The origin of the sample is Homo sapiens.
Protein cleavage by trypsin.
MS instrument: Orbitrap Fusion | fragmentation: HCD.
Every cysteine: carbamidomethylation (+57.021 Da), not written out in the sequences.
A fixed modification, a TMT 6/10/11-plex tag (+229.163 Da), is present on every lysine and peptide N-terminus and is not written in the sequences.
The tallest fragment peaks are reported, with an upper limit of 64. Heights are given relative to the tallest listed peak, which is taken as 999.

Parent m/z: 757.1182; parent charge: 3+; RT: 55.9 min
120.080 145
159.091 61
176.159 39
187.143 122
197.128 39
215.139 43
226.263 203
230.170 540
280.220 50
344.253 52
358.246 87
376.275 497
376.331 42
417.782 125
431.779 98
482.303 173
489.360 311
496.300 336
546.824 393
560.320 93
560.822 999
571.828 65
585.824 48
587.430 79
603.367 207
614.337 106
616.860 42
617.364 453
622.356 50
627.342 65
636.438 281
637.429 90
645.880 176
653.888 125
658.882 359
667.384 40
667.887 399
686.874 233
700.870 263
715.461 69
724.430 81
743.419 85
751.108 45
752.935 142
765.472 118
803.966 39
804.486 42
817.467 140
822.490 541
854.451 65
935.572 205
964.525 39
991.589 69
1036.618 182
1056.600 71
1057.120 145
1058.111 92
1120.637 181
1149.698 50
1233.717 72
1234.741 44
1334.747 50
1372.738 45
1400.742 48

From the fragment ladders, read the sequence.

The uncharged mass of the precursor at m/z 757.1182 (3+) is 2268.333 Da.

y series, read from the C-terminus, beginning at water plus a proton (19.018):
y1 376.275: +357.257 = K(+229.16)
y2 489.360: +113.085 = L/I
y4 765.472: +276.112 = possibly E + F
y5 822.490: +57.018 = G
y6 935.572: +113.082 = L/I
y7 1036.618: +101.046 = T
y8 1149.698: +113.080 = L/I
The whole peptide (MH+) lies 1119.64 above the last y ion, matching a stretch of undetermined residues

b series from the N-terminal end, starting value H+ (1.007):
b1 587.430: +586.423 = K(+229.16) with the terminal +229.16
b(n) 991.589: +404.159 = a stretch of undetermined residues
b(n) 1120.637: +129.048 = E
b(n) 1233.717: +113.080 = L/I

Reading, N- to C-terminus: K(404.159 Da)ELTLG(276.112 Da)LK (unresolved stretches are given as masses). Any L could be I.

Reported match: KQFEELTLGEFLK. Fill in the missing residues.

Gap 404.159 -> QFE (404.170)
Gap 276.112 -> EF (276.111)
The peptide's calculated mass is 2268.334 Da.

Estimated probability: 99%
Peak annotations:
b5(2+)	560.822
y5	822.490
intact tag	230.170
y1	376.275
b6(2+)	617.364
b7(2+)	667.887
b7-18(2+)	658.882
b4(2+)	496.300
y2	489.360
y6	935.572
y7	1036.618
b5	1120.637
imm F	120.080
b9(2+)	752.935
b10(2+)	817.467
int LT-28	187.143
y4	765.472
b3(2+)	431.779
b2(2+)	358.246
b8(2+)	724.430
b1	587.430
b6	1233.717
b4	991.589
y8	1149.698
parent-18(3+)	751.108
int LT	215.139
y5-18	804.486
int LT-18	197.128